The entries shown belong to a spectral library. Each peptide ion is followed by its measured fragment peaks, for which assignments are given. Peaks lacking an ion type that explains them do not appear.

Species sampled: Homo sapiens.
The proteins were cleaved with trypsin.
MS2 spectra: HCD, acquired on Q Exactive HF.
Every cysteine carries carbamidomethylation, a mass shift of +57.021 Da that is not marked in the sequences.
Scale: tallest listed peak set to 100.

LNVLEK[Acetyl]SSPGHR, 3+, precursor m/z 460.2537
200.138	18	a(2)
211.107	16	b(2)-NH3
213.160	10	int(VL)
215.139	12	int(LE-CO)
228.135	87	b(2)
233.630	13	y(4) 2+
243.135	11	int(LE)
258.143	10	int(K[Acetyl]S)
282.146	14	int(EK[Acetyl]-H2O)
300.154	12	int(EK[Acetyl])
327.202	21	b(3)
369.198	17	y(3)
405.716	23	y(7) 2+
413.238	10	int(LEK[Acetyl])
466.252	100	y(4)
526.781	19	y(9) 2+
553.285	51	y(5)
640.316	97	y(6)
810.423	39	y(7)
939.462	50	y(8)
1052.541	18	y(9)
How sure: 0.99

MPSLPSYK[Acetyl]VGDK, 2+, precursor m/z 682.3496
229.100	17	b(2)
270.180	8	int(K[Acetyl]V)
280.165	20	int(PSL-H2O)
298.121	22	b(3)-H2O
298.176	16	int(PSL)
316.132	32	b(3)
319.161	9	y(3)
411.205	10	b(4)-H2O
418.231	10	y(4)
429.221	6	b(4)
468.246	15	y(8) 2+
518.259	23	int(PSYK[Acetyl])
616.828	7	y(11) 2+
617.327	20	int(PSYK[Acetyl]V)
751.399	9	y(6)
935.486	100	y(8)
1048.568	8	y(9)
How sure: 0.99

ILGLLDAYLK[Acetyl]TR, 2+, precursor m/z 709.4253
227.176	25	b(2)
284.197	82	b(3)
446.266	14	y(3)
722.416	32	y(5)
793.462	75	y(6)
908.482	100	y(7)
1021.565	79	y(8)
1134.655	20	y(9)
1191.665	88	y(10)
How sure: 0.99